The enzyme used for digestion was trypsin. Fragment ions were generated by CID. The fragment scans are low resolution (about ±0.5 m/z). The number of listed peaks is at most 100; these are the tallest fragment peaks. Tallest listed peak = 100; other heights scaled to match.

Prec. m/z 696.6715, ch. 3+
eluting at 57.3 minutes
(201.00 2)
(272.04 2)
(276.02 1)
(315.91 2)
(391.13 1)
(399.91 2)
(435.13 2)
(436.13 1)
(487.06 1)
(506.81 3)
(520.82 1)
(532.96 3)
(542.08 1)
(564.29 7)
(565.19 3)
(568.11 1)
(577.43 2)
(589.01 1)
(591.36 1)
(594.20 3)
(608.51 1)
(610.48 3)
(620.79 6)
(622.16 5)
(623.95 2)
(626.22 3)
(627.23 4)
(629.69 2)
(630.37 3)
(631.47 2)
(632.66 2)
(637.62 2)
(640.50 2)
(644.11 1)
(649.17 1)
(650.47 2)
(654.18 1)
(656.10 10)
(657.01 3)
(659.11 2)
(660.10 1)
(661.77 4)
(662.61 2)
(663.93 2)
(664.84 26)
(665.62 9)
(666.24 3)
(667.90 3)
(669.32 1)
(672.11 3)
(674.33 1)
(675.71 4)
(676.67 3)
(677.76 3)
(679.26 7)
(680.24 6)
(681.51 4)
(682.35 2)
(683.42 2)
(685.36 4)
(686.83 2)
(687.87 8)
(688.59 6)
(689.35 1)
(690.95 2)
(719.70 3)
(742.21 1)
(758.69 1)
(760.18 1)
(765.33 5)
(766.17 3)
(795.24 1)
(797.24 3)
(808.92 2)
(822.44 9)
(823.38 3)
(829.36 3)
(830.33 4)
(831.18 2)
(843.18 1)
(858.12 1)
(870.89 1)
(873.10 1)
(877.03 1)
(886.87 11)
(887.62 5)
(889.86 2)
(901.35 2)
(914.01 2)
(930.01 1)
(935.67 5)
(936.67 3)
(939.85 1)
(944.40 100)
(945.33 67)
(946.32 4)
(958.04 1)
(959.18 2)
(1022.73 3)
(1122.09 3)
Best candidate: SIDENFAALDLNHDGTLSR (99%)
Modifications: none | Precursor mass error: +0.3 ppm | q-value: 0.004 | Order not fixed by the main ion series: S1-I2, N5-A7, L11-R19
Interpreted peaks:
  201.00 b2
  506.81 y9 2+
  564.29 y10 2+
  620.79 y11 2+
  656.10 y12 2+
  822.44 y15 2+
  830.33 b8-H2O
  831.18 b8-H2O isotope
  886.87 y16 2+
  944.40 y17 2+